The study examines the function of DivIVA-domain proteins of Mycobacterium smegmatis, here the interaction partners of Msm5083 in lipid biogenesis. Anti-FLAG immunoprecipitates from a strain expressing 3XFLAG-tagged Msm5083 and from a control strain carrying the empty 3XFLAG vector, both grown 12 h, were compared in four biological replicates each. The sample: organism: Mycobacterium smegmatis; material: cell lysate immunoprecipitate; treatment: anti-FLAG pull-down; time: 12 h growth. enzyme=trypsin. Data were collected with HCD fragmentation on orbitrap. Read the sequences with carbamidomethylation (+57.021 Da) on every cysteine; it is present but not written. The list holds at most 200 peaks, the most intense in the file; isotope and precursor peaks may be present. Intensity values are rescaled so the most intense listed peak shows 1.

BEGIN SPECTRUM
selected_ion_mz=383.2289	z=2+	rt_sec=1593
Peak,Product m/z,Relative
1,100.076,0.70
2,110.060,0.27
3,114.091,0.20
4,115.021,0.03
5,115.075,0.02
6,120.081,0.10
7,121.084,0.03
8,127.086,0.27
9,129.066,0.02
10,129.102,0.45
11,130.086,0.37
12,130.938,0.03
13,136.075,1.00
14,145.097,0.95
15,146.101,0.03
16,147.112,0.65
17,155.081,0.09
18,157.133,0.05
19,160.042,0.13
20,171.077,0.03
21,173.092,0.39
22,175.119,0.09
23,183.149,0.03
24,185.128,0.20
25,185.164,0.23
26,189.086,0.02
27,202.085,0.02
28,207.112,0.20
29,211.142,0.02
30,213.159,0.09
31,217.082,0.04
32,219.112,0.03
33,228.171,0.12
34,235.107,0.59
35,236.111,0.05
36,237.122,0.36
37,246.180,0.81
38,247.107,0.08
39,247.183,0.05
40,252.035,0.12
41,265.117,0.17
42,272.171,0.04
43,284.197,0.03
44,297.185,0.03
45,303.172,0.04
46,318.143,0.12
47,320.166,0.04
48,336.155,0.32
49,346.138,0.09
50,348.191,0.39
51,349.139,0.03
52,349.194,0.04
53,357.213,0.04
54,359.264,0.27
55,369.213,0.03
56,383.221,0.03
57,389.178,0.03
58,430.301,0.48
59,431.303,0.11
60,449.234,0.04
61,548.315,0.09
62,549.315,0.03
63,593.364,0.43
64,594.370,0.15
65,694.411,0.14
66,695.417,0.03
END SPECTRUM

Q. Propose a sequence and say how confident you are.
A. ATYAIVK (99%)

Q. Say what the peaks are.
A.
ion	m/z
y1-H2O	129.102
y1-NH3	130.086
imm(Y)	136.075
a2	145.097
a2 isotope	146.101
y1	147.112
b2-H2O	155.081
int(AI-CO)	157.133
b2	173.092
int(AI)	185.128
int(IV-CO)	185.164
int(YA-CO)	207.112
int(IV)	213.159
y2-H2O	228.171
int(YA)	235.107
int(YA) isotope	236.111
int(TY-CO)	237.122
y2	246.180
int(TY-H2O)	247.107
y2 isotope	247.183
int(TY)	265.117
int(AIV)	284.197
y5²⁺	297.185
b3-H2O	318.143
b3	336.155
int(YAI)	348.191
int(YAI) isotope	349.194
y3	359.264
b4-H2O	389.178
y4	430.301
y4 isotope	431.303
y5	593.364
y5 isotope	594.370
y6	694.411
y6 isotope	695.417